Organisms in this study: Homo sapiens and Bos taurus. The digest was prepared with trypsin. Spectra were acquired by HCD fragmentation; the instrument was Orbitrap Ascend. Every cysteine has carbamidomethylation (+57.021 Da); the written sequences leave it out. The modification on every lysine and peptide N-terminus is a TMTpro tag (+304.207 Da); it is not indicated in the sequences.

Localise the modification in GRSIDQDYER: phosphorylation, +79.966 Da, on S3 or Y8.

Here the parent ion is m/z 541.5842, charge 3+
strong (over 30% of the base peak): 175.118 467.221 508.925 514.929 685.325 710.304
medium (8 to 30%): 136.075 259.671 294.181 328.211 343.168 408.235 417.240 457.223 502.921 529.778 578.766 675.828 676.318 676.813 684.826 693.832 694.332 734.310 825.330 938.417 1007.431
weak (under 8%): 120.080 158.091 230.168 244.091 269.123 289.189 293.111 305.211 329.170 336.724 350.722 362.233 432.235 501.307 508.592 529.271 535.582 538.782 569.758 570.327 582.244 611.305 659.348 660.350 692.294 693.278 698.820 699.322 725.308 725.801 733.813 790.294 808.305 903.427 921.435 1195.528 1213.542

Evidence: y3+ at 467.221, b3+ at 685.325 and y5+ at 710.304. Fits S3. Does not fit Y8. The modified site is S3, giving GRS(+79.97)IDQDYER.

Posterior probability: 99%
Labelled peaks:
175.118 y1+
467.221 y3+
582.244 y4+
710.304 y5+
825.330 y6+
938.417 y7+
362.233 b1+
259.671 b2++
685.325 b3+
343.168 b3++
457.223 b5++
578.766 b7++
158.091 y1-NH3+
692.294 y5-H2O+
693.278 y5-NH3+
808.305 y6-NH3+
1007.431 y8-H3PO4+
501.307 b2-NH3+
294.181 b3-H3PO4++
350.722 b4-H3PO4++
408.235 b5-H3PO4++
529.778 b7-H3PO4++
569.758 b7-H2O++
611.305 b8-H3PO4++
675.828 b9-H3PO4++
508.925 precursor-H3PO4+++
535.582 precursor-H2O+++
244.091 int(DQ)
293.111 int(YE)
136.075 imm. Y
305.211 whole tag